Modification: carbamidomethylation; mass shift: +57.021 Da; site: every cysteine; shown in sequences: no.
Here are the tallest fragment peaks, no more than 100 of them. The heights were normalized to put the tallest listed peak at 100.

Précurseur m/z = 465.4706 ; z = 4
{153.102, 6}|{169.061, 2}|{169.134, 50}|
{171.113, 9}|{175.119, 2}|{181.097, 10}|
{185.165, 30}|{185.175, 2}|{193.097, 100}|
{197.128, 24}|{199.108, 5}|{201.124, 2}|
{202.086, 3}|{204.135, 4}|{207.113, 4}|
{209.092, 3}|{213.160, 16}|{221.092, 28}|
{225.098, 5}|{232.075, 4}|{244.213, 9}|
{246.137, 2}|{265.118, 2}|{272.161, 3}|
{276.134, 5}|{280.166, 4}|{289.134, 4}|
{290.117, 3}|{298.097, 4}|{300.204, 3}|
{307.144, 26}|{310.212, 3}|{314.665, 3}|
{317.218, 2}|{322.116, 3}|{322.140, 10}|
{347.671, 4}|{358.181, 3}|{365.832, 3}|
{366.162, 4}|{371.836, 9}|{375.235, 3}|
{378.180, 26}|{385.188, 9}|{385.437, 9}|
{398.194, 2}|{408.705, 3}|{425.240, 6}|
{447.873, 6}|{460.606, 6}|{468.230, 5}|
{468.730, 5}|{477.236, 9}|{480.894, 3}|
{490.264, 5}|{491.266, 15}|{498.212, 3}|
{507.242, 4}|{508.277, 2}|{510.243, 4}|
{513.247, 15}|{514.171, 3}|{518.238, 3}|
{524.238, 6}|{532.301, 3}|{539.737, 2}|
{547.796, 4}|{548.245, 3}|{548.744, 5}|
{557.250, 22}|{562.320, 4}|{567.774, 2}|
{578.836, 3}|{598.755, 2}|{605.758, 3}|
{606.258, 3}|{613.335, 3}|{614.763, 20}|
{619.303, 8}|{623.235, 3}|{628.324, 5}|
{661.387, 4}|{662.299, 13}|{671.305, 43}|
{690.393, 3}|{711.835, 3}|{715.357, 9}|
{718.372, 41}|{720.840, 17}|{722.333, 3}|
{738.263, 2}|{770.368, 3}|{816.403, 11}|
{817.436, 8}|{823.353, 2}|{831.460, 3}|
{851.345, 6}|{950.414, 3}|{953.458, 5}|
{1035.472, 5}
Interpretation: GYTPVLDCHTSHIACK
Est. probability: 99%
Competing matches: n/a
PTMs: only the fixed ones; Elemental formula: C79H123N23O25S2; Calculated monoisotopic mass: 1857.8502 Da; Intensity explained: 74%; Bonds covered: 13 of 15; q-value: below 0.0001
Explained peaks:
169.134  int PV-CO
171.113  int TP-CO
181.097  int TP-H2O
185.165  int VL-CO
193.097  a2
197.128  int PV
199.108  int TP
213.160  int VL
221.092  b2
225.098  int SH
232.075  int AC
246.137  y4++
265.118  int YT
289.134  y2-H2O
290.117  y2-NH3
298.097  int CH
307.144  y2
310.212  int PVL
314.665  y5++
322.140  b3
358.181  y6++
371.836  y9+++
378.180  y3
385.188  y13++++
385.437  y13++++ isotope
408.705  y7++
425.240  int PVLD
447.873  y11+++
468.230  y8-H2O++
468.730  y8-H2O++ isotope
477.236  y8++
480.894  y12+++
491.266  y4
513.247  y13+++
514.171  int DCHT
548.245  y9-H2O++
557.250  y9++
605.758  y10-H2O++
606.258  y10-H2O++ isotope
613.335  b6-H2O
614.763  y10++
628.324  y5
662.299  y11-H2O++
671.305  y11++
711.835  y12-H2O++
715.357  y6
720.840  y12++
722.333  int PVLDCH
816.403  y7
953.458  y8

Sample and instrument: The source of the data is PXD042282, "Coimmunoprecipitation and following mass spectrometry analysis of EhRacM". Source species: Entamoeba histolytica HM-1:IMSS. Sample details: strain: HM-1:IMSS; material: trophozoites; genotype: HA-EhRacM overexpression; treatment: DSP crosslinking; medium: BIS medium; extract: anti-HA co-immunoprecipitation eluate. The enzyme used for digestion was trypsin. Measurements were performed with Orbitrap Fusion Lumos as the instrument.